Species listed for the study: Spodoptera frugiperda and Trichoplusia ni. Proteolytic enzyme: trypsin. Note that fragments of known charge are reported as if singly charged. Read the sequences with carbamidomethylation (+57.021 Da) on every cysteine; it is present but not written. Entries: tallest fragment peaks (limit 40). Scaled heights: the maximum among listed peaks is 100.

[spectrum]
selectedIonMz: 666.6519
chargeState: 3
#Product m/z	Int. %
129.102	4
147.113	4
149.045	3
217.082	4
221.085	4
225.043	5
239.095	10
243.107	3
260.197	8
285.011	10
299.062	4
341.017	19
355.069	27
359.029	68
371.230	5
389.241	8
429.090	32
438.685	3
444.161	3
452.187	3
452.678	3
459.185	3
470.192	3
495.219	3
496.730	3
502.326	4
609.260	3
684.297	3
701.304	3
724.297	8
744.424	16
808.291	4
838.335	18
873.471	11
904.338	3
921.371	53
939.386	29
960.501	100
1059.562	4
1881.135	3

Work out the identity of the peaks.
147.113 y_1, 260.197 y_2, 389.241 y_3, 502.326 y_4, 744.424 y_6, 873.471 y_7, 960.501 y_8, 1059.562 y_9, 495.219 b_4, 609.260 b_5, 724.297 b_6, 838.335 b_7, 939.386 b_8, 470.192 b_8++, 129.102 y_1-H2O, 371.230 y_3-H2O, 921.371 b_8-H2O, 217.082 int. SE, 243.107 int. NQ, 459.185 int. SENQ

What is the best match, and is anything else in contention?
1. IN(+0.98)HENDNTVSENQLELK, probability 85%
2. INHEN(+0.98)DNTVSENQLELK, probability 5%

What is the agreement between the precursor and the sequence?
With a calculated m/z of 666.6519, the error comes to 0.0 ppm.

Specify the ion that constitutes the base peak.
mz=960.501; ion=y_8; description=the last 8 residues (SENQLELK), charge 1+

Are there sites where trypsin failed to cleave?
Zero.

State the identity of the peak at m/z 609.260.
m/z 609.260 = b_5; the first 5 residues (INHEN), charge 1+.